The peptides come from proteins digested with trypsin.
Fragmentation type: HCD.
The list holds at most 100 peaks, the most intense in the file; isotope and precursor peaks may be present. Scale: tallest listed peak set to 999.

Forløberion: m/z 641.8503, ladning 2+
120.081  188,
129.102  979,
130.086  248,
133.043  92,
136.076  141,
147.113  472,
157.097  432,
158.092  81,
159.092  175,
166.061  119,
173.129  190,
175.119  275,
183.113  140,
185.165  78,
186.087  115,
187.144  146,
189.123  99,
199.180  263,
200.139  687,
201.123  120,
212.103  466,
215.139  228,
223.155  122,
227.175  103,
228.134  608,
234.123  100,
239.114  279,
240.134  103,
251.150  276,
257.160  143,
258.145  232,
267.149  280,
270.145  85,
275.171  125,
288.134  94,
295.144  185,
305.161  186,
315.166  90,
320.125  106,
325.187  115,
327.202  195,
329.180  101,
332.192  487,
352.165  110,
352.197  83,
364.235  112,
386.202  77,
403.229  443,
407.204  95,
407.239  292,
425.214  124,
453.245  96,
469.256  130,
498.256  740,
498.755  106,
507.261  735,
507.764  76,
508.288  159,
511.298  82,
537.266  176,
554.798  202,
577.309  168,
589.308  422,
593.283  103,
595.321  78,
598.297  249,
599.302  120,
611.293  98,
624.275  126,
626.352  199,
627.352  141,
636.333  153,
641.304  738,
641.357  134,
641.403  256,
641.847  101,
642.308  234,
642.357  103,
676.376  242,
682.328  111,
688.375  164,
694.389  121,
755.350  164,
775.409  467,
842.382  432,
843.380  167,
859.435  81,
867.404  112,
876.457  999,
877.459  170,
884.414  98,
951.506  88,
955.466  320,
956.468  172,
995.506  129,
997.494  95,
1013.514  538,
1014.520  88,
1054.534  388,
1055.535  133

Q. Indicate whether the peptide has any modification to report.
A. Yes. The peptide carries the following: carbamylation on the N-terminus.

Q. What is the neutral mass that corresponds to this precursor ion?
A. 1281.686 Da [(m/z − 1.00728) × 2].

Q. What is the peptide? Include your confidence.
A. (carb)-IIHTSVWAGQK
Reliability: 99%

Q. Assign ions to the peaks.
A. a1+ at 129.102, y1-NH3+ at 130.086, y1+ at 147.113, b1+ at 157.097, int GQ-CO at 158.092, immonium W at 159.092, int GQ at 186.087, int IH-CO at 223.155, int HT at 239.114, int IH at 251.150, y2-H2O+ at 257.160, y2-NH3+ at 258.145, y2+ at 275.171, y3-NH3+ at 315.166, y3+ at 332.192, int IHT at 352.197, y4-NH3+ at 386.202, y4+ at 403.229, b3+ at 407.239, int HTSV at 425.214, y9-H2O++ at 498.256, y9-H2O++ iso1 at 498.755, y9++ at 507.261, y9++ iso1 at 507.764, b4+ at 508.288, y10-H2O++ at 554.798, b5-H2O+ at 577.309, y5+ at 589.308, b5+ at 595.321, p++ at 641.847, b6-H2O+ at 676.376, y6+ at 688.375, b6+ at 694.389, y7+ at 775.409, y8-NH3+ at 859.435, y8+ at 876.457, y8+ iso1 at 877.459, b8+ at 951.506, y9-H2O+ at 995.506, y9+ at 1013.514, y9+ iso1 at 1014.520

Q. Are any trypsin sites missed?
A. No, none.

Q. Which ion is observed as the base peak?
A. The peak at m/z 876.457 is y8+: the last 8 residues (TSVWAGQK), charge 1+.